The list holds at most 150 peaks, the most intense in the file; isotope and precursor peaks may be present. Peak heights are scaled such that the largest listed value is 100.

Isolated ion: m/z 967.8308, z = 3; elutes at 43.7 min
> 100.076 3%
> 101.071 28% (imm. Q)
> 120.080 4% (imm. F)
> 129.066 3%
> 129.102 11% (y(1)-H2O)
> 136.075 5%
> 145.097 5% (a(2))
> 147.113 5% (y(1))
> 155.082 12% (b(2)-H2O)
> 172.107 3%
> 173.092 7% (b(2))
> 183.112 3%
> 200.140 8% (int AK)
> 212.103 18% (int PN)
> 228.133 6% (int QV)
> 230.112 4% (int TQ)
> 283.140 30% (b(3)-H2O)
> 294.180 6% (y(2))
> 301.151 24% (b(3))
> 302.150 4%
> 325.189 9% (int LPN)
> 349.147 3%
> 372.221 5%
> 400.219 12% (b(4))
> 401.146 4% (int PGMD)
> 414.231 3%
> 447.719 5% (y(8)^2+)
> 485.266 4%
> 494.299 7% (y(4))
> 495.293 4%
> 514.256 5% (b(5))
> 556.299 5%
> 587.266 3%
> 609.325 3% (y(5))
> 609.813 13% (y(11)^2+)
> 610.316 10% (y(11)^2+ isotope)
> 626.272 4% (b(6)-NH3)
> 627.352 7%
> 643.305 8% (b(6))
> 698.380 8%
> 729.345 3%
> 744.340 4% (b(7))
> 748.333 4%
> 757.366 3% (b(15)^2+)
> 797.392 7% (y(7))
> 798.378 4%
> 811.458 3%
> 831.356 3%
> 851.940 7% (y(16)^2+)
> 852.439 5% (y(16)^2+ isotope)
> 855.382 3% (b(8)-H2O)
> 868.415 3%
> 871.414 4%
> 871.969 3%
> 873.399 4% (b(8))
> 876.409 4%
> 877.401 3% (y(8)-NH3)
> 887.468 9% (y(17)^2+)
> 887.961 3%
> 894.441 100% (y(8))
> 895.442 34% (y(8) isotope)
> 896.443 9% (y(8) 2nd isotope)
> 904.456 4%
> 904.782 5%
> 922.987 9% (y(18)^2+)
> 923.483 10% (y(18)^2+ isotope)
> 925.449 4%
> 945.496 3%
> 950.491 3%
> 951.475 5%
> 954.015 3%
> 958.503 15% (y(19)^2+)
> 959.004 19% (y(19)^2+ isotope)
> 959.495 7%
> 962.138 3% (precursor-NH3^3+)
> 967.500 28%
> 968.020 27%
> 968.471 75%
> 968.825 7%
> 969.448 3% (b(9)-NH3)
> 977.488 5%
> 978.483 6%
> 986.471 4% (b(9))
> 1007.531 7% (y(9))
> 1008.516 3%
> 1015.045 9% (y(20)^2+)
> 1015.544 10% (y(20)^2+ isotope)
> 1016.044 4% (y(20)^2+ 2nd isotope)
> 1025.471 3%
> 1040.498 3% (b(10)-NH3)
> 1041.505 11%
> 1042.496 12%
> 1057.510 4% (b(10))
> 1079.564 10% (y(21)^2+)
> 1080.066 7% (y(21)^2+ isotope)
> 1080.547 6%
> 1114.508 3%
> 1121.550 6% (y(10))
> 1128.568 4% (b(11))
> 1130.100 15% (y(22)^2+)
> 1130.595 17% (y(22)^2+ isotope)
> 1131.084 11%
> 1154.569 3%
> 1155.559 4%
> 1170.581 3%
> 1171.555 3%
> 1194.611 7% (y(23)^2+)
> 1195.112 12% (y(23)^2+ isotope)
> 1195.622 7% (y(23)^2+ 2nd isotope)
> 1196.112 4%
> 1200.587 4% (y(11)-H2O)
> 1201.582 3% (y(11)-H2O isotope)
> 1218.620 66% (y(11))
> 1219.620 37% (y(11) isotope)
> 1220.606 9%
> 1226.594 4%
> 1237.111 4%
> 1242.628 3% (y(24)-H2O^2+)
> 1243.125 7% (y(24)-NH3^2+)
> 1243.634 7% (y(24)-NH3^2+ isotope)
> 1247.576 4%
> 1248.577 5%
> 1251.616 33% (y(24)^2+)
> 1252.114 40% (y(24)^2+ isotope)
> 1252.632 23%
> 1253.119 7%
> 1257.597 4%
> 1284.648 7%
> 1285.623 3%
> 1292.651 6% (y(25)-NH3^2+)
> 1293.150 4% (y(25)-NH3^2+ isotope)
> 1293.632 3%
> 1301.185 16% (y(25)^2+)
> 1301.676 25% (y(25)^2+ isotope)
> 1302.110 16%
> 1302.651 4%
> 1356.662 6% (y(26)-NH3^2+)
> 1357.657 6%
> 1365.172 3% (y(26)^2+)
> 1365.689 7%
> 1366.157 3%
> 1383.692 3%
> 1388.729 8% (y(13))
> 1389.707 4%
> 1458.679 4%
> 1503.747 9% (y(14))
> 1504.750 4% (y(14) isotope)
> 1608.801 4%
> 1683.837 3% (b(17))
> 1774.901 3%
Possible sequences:
1) ATQVNETELAAAAKDGLPNIPGMDSLFK (99%)
Elemental formula: C126H205N33O43S
Calculated monoisotopic mass: 2900.4590 Da
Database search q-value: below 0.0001
Organism: Cellulophaga lytica
Residues the ladder does not order: A1-T2, A13-K14, G16-L17, G22-M23, S25-L26

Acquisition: The study's record names Cellulophaga lytica and Pseudosulfitobacter pseudonitzschiae. Sample details: material: cells from agar colonies; medium: RMAR agar (1.2% agar). Protein digestion was performed with trypsin. These are HCD spectra acquired on Orbitrap Exploris 480.